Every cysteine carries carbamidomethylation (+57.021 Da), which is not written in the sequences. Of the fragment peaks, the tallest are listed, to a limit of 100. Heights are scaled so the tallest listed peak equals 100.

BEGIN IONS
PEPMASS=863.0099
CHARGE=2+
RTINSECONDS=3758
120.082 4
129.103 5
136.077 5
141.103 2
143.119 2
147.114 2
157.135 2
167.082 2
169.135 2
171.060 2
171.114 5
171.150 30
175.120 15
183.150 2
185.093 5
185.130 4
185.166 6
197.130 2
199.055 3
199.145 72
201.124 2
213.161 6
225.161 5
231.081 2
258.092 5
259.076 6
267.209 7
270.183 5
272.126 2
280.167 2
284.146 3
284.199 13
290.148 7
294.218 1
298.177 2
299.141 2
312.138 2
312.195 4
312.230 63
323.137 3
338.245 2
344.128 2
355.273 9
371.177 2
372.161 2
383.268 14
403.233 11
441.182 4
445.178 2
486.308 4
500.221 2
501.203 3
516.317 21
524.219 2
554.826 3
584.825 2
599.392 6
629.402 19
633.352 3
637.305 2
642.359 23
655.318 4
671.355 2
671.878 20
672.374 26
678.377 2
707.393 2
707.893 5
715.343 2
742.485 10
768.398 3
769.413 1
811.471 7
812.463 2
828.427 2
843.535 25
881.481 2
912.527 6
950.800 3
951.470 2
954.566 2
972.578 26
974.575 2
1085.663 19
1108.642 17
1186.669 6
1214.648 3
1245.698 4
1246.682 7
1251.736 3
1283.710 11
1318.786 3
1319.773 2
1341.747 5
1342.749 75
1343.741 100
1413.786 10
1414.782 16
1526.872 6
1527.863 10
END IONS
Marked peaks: {"y1+ +R": 175.120, "y2+ +D": 290.148, "y3+ +L": 403.233, "y4+ +L": 516.317, "y5+ +I": 629.402, "y6+ +L": 742.485, "y7+ +T": 843.535, "y8+ +E": 972.578, "y9+ +I": 1085.663, "y10+ +C": 1245.698, "y11+ +P": 1342.749, "y11++": 671.878, "y12+ +A": 1413.786, "y12++": 707.393, "y13+ +L": 1526.872, "b2+ +VV": 199.145, "b3+ +L": 312.230, "b4+ +A": 383.268, "y8-H2O+": 954.566, "b3-H2O+": 294.218, "a2+": 171.150, "a4+": 355.273, "LA-CO internal": 157.135, "LA internal": 185.130, "VL-CO internal": 185.166, "VL internal": 213.161, "PC internal": 258.092, "VLA internal": 284.199, "PCI internal": 371.177, "PCIE internal": 500.221, "y11++ isotope": 672.374, "y11+ isotope": 1343.741, "y12+ isotope": 1414.782, "y13+ isotope": 1527.863}
Possible sequences: {"VVLAPCIETLILLDR": 0.99}
Mods: only the fixed ones
Mass error: +8.5 ppm
Taxon: Homo sapiens
Residues the ladder does not order: none

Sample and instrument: Sampled organism(s): Homo sapiens. Protease used: trypsin. Peptides were fragmented with HCD.